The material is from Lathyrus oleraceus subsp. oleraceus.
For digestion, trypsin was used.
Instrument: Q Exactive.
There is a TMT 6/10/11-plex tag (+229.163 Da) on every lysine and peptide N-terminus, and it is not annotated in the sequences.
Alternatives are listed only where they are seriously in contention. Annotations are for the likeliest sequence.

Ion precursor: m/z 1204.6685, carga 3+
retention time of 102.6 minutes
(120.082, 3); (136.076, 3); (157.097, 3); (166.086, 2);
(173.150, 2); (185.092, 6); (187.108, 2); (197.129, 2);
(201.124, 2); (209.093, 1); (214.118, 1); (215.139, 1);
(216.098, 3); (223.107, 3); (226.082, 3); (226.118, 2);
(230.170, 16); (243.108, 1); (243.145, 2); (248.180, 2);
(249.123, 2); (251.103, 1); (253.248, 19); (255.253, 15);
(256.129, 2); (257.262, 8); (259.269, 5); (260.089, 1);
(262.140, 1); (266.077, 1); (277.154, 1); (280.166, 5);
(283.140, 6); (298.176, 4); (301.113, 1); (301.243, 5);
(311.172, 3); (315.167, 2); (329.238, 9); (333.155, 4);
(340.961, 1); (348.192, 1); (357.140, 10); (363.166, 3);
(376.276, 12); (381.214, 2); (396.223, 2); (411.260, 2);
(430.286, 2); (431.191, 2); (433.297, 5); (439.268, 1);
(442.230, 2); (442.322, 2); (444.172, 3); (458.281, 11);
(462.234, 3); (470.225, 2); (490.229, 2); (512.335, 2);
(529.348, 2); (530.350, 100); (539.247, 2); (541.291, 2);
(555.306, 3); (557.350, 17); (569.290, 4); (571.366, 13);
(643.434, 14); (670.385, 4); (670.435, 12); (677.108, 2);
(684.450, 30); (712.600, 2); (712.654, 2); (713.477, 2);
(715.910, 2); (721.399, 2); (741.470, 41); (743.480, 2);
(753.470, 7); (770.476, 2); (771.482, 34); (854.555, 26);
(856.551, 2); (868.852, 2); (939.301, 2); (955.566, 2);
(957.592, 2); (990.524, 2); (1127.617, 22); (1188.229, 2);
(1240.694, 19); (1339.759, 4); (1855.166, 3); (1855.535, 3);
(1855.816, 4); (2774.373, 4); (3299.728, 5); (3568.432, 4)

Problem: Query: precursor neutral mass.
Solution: First m/z − 1.00728, then × 3: 3610.984 Da.

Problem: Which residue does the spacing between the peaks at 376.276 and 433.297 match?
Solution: Spacing 57.021 -> glycine (G), residue mass 57.021.

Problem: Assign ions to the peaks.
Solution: 376.276 (y1+), 433.297 (y2+), 530.350 (y3+), 643.434 (y4+), 856.551 (y6+), 957.592 (y7+), 329.238 (b1+), 458.281 (b2+), 571.366 (b3+), 684.450 (b4+), 771.482 (b5+), 955.566 (b7+), 1127.617 (b9+), 1240.694 (b10+), 1339.759 (b11+), 512.335 (y3-H2O+), 753.470 (b5-H2O+), 301.243 (a1+), 430.286 (a2+), 157.097 (SP-CO internal), 185.092 (SP internal), 187.108 (VS internal), 197.129 (LT-H2O internal), 201.124 (LS internal), 214.118 (NV internal), 215.139 (LT internal), 216.098 (TN internal), 223.107 (SY-CO internal), 249.123 (FT internal), 251.103 (SY internal), 260.089 (SGD internal), 277.154 (YL internal), 280.166 (LSP-H2O internal), 298.176 (LSP internal), 315.167 (TNV internal), 357.140 (PSGD internal), 363.166 (FTN internal), 411.260 (LLSP internal), 462.234 (FTNV internal), 470.225 (PSGDL internal), 569.290 (PSGDLV internal), 120.082 (imm. F), 136.076 (imm. Y), 230.170 (intact tag)

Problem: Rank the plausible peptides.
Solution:
1. VELLSPSGDLVSSVLTSSSGSYLFTNVIPGK - 0.99

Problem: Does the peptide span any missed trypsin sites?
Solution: Missed cleavages: none.